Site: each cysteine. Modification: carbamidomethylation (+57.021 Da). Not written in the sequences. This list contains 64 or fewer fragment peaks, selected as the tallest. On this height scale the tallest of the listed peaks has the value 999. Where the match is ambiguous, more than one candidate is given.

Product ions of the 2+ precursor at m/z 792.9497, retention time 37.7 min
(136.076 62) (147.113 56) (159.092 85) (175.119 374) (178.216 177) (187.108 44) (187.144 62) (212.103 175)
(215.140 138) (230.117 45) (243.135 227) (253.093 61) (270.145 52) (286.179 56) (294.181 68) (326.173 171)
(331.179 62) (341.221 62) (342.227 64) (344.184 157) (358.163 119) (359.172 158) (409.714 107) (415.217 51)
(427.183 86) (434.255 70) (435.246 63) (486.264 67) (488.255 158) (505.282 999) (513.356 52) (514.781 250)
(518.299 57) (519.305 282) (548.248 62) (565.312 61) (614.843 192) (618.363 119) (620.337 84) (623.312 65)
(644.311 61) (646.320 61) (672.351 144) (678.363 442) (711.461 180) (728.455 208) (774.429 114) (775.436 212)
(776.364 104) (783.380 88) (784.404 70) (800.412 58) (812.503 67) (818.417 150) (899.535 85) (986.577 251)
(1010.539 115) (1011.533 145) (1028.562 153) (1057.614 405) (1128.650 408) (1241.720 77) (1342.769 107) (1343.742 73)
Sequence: IETIAASSTPTPIRK, high
Modified residues: none; Formula: C69H121N19O23; Calculated mass: 1583.8883 Da; Error: -2.2 ppm; Bond coverage: 10 of 14; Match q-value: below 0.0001; Stretches of unproven order: I1-E2, P10-T11, P12-R14
Peak identities:
147.113  y(1) +K
513.356  y(4) +PIR
711.461  y(6) +PT
812.503  y(7) +T
899.535  y(8) +S
986.577  y(9) +S
1057.614  y(10) +A
1128.650  y(11) +A
1241.720  y(12) +I
1342.769  y(13) +T
243.135  b(2) +IE
344.184  b(3) +T
326.173  b(3)-H2O
215.140  a(2)
212.103  int. AAS-H2O
230.117  int. AAS
286.179  int. TIA

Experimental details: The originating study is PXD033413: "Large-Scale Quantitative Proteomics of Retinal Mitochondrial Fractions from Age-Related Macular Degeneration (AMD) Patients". Derived from Homo sapiens. Sample details: material: retinal pigment epithelium, organelle-enriched fraction; clinical group: early AMD (Minnesota Grading System stage 2). The protease here was trypsin. Which instrument? Orbitrap Fusion Lumos.